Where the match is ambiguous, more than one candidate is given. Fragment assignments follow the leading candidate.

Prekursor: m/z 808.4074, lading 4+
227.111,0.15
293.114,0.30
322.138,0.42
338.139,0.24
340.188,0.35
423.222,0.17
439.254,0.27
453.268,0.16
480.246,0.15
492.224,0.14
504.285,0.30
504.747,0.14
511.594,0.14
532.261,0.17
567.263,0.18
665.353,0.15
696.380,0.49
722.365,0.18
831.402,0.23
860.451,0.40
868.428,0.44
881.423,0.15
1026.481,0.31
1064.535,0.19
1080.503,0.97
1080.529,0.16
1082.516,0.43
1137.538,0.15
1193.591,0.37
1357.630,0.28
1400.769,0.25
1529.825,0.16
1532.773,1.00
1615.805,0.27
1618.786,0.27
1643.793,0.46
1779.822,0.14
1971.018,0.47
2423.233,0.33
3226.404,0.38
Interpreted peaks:
696.380: y5
868.428: y7 +GD
492.224: y8^2+ +D
1080.503: y9 +P
1193.591: y10 +L
1532.773: y13 +PEI
511.594: y13^3+
831.402: y14^2+ +E
1971.018: y17 +PIV
322.138: b3 +YAS
1357.630: b12
1643.793: y14-H2O
1615.805: prec^2+
340.188: internal-PEI
439.254: internal-PIVE
453.268: internal-PEIL
665.353: internal-PIVEPE
Peptide: YASIC[+57.0215]QMHGIVPIVEPEILPDGDHDLK[+27.9949]R
Posterior probability: 0.35
Other possibilities: something unlisted (0.65)

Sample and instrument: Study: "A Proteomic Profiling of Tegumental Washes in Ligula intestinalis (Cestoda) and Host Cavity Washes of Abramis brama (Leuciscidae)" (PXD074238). Recorded for this sample: extract: PBS wash with protease inhibitors. The protein sample was treated with trypsin for digestion. The experiment used timsTOF Pro as its mass spectrometer.